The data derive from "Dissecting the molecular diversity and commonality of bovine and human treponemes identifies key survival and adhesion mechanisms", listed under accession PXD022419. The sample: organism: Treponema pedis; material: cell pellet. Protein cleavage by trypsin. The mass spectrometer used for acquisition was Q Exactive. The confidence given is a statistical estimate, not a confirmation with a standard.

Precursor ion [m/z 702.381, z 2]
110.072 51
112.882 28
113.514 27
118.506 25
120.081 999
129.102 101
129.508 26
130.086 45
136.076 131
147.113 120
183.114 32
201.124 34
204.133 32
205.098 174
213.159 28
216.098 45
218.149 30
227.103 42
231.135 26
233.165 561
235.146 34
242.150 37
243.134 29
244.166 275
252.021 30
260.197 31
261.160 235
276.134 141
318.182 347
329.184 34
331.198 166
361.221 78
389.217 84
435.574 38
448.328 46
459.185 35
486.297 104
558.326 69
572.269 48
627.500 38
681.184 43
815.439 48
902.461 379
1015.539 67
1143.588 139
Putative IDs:
- LFGAISQENLSPK (almost certain)
Modifications: none | Calculated monoisotopic mass: 1402.7456 Da | Intensity explained: 79% | Bond coverage: 8 of 12 | Protein: Amino acid permease (TPE_2675, S5ZR41) | Measured neutral mass: 1402.747 Da
Fragment assignments:
| m/z | ion |
|---|---|
| 147.11 | y1 |
| 244.17 | y2 |
| 331.20 | y3 |
| 558.33 | y5 |
| 902.46 | y8 |
| 1015.54 | y9 |
| 261.16 | b2 |
| 318.18 | b3 |
| 389.22 | b4 |
| 129.10 | y1-18 |
| 130.09 | y1-17 |
| 233.17 | a2 |
| 361.22 | a4 |
| 183.11 | internal IS-18 |
| 201.12 | internal IS |
| 205.10 | internal FG |
| 216.10 | internal SQ |
| 242.15 | internal GAI |
| 276.13 | internal FGA |
| 329.18 | internal ISQ |
| 459.19 | internal SQEN |
| 120.08 | Imm-F |